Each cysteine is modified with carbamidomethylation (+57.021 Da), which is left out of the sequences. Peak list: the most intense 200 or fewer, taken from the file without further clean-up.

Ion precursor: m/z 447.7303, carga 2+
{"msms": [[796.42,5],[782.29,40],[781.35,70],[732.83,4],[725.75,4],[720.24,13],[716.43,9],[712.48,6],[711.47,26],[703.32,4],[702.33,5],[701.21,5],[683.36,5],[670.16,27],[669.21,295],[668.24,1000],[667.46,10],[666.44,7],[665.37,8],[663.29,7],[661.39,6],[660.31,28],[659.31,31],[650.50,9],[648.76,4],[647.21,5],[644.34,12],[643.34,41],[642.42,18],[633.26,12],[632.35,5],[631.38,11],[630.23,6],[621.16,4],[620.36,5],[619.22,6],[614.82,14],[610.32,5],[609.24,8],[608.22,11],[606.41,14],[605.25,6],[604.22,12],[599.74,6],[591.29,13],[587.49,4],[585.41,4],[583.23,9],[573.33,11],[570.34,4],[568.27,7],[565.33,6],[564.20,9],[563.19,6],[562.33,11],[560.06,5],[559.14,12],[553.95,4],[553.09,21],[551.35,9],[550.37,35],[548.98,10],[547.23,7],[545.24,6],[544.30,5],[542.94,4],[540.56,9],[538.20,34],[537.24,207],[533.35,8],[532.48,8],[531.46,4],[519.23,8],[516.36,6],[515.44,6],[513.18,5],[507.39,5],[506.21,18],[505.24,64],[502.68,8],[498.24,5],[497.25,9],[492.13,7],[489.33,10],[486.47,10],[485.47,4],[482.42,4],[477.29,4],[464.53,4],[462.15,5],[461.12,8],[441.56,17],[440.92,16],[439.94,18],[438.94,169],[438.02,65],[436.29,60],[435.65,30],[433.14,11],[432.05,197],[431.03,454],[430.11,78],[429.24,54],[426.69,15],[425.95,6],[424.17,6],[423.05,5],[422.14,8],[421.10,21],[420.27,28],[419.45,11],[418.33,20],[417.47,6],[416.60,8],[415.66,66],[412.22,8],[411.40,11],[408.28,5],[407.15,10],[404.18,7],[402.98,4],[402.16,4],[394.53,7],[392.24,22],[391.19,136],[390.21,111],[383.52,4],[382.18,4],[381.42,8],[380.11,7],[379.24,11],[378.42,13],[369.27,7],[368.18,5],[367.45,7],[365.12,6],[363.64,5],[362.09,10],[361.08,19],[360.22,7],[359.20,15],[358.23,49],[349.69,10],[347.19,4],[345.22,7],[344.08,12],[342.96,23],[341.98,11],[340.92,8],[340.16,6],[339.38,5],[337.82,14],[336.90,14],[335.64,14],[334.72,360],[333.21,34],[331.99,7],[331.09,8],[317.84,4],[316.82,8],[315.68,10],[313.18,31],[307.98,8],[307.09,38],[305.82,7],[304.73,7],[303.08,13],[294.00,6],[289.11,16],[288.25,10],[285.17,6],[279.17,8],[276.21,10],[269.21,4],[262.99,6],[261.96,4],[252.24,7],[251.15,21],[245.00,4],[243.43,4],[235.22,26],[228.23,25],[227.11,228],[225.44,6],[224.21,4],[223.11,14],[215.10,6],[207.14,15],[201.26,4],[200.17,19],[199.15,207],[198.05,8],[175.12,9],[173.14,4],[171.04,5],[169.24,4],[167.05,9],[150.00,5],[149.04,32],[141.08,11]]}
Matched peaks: 333.21 (y(3) +GTR), 390.21 (y(4) +G), 537.24 (y(5) +M(ox)), 668.24 (y(6) +M), 334.72 (y(6)++), 781.35 (y(7) +L), 391.19 (y(7)++), 227.11 (b(2) +IL), 358.23 (b(3) +M), 505.24 (b(4) +M(ox)), 199.15 (a(2)), 438.94 (precursor-H2O++), 359.20 (b(3) isotope), 506.21 (b(4) isotope), 538.20 (y(5) isotope), 669.21 (y(6) isotope), 782.29 (y(7) isotope)
Proposed peptides:
  ILMM(ox)GGTR (99%)
PTMs: oxidation on M4; Molecular formula: C36H67N11O11S2; Calculated monoisotopic mass: 893.4463 Da; Share of listed intensity explained: 53%; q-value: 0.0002; Protein match: NAD-dependent epimerase/dehydratase domain-containing protein (KP509_11G048000, A0A8T2TU57); Position in protein: 76-83; Species: Ceratopteris richardii; Measured neutral mass: 893.446 Da; Order taken from the database: G6-R8

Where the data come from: In terms of species, the sample is from Ceratopteris richardii. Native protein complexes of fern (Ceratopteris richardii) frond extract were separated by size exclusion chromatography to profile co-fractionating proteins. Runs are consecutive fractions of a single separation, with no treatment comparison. Sample conditions: run type: fraction series; material: frond extract; extract: native extract, size exclusion chromatography. Enzyme used for proteolysis: trypsin. The instrument in this experiment was Orbitrap Fusion. Fragment tolerance: 0.5 m/z.